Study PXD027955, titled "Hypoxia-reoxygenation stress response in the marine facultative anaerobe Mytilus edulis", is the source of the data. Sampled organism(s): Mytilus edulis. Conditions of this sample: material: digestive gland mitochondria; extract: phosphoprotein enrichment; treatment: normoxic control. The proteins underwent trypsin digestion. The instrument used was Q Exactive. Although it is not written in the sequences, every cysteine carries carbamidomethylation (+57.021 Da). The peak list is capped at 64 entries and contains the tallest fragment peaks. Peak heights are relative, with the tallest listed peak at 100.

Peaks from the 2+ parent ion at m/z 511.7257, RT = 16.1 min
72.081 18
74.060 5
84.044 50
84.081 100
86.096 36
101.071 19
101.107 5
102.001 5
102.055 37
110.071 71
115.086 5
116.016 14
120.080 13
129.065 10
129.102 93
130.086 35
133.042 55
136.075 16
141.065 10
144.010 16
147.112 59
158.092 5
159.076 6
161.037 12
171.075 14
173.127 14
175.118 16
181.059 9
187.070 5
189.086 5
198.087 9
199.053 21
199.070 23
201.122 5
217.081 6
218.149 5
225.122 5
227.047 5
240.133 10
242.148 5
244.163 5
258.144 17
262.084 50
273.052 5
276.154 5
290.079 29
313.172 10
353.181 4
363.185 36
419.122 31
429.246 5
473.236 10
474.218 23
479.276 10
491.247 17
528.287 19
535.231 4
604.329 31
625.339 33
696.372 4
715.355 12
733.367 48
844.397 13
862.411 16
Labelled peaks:
ion	m/z
immonium E-H2O	84.04
immonium K-NH3	84.08
immonium L/I	86.10
immonium Q	101.07
immonium K	101.11
immonium E	102.06
y1-H2O	129.10
y1-NH3	130.09
a1	133.04
y1	147.11
SE-CO internal	189.09
SE-H2O internal	199.07
SE internal	217.08
LQ internal	242.15
y2-H2O	258.14
a2	262.08
y2	276.15
b2	290.08
y3	363.19
b3	419.12
y4-H2O	473.24
y4-NH3	474.22
y4	491.25
y5	604.33
y6-H2O	715.36
y6	733.37
y7-H2O	844.40
y7	862.41
Peptide: CEELQSEK (secure)
Formula: C40H67N11O18S; Calculated mass: 1021.4386 Da; Error: -1.7 ppm; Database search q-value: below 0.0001; Protein: Uncharacterized protein (MEDL_48881, A0A8S3TYV0); Species: Mytilus edulis; Order not fixed by the main ion series: none